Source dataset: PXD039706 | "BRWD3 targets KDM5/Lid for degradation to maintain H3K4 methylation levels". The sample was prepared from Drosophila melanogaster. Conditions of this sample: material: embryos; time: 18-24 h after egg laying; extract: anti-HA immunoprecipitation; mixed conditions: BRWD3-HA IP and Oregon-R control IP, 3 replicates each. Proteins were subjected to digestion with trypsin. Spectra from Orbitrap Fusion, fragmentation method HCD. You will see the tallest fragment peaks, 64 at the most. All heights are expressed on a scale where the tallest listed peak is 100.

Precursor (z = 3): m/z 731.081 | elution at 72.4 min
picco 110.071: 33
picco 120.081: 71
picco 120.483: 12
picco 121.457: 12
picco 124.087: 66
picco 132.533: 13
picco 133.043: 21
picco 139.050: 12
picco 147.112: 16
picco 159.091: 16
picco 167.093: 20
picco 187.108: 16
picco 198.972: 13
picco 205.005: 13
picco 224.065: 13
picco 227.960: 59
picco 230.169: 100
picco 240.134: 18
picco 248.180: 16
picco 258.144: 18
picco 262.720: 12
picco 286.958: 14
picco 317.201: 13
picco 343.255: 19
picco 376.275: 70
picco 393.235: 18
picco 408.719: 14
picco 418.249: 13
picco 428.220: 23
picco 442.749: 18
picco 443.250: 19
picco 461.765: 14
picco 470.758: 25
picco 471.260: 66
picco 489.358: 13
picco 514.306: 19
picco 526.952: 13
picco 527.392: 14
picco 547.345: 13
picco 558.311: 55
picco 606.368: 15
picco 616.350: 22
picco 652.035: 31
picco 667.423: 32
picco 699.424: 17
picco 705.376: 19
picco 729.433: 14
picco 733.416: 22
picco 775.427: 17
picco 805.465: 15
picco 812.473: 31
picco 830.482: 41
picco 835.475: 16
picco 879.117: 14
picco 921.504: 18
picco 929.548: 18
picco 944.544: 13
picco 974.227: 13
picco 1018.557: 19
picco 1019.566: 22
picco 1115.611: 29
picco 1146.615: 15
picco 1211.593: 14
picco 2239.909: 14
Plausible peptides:
1) [TMT6plex]-STPTLTVFPPSSEELK[TMT6plex] [0.99]
Mods: a TMT 6/10/11-plex tag on the N-terminus and a TMT 6/10/11-plex tag on K16; Molecular formula: C94[13C]8H165N19[15N]2O31; Theoretical neutral mass: 2190.2189 Da; Explained intensity: 36%; Cleavages seen: 11 of 15; Observed mass: 2190.221 Da
Peak assignments: [(120.081, "Imm-F"), (230.169, "cleaved tag"), (317.201, "b1"), (376.275, "y1"), (418.249, "b2"), (489.358, "y2"), (558.311, "y8(2+)"), (616.350, "b4"), (729.433, "b5"), (812.473, "b6-H2O"), (830.482, "b6"), (921.504, "y6"), (929.548, "b7"), (1018.557, "y7"), (1019.566, "y7 13C"), (1115.611, "y8")]